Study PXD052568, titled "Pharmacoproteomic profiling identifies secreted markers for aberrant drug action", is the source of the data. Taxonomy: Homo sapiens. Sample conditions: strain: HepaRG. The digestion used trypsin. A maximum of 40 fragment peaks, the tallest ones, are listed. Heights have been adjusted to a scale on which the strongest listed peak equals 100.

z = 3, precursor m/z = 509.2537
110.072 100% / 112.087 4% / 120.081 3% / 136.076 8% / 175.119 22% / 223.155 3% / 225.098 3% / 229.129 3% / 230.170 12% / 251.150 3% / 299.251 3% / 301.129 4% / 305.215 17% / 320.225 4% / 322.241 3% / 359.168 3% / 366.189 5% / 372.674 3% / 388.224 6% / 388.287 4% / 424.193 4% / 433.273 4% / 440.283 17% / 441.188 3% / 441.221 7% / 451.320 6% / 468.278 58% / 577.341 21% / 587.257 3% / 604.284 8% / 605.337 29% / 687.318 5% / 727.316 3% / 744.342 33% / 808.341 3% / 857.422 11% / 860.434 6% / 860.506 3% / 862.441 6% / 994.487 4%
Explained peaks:
  175.119 y1
  441.221 y3
  604.284 y4
  808.341 y6
  468.278 b1
  605.337 b2
  388.224 b4²⁺
  424.193 y3-NH3
  587.257 y4-NH3
  687.318 y5-CH4SO
  744.342 y6-CH4SO
  857.422 y7-CH4SO
  994.487 y8-CH4SO
  440.283 a1
  577.341 a2
  223.155 int(HL-CO)
  251.150 int(HL)
  301.129 int(YH)
  110.072 imm. H
  112.087 imm. R-NH3
  136.076 imm. Y
  305.215 whole tag
Best hit: (tmtpro)-YHLGM(ox)YHER
Match confidence: 98%
Next best: none in contention
Modified residues: a TMTpro tag on the N-terminus and oxidation on M5
Monoisotopic mass: 1524.7468 Da
Error: -4.9 ppm
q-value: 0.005
Protein match: 2-oxoglutarate dehydrogenase-like, mitochondrial (OGDHL, Q9ULD0)
Protein positions: 336-344
Protein's organism: Homo sapiens
Neutral mass: 1524.739 Da
Stretches of unproven order: H7-E8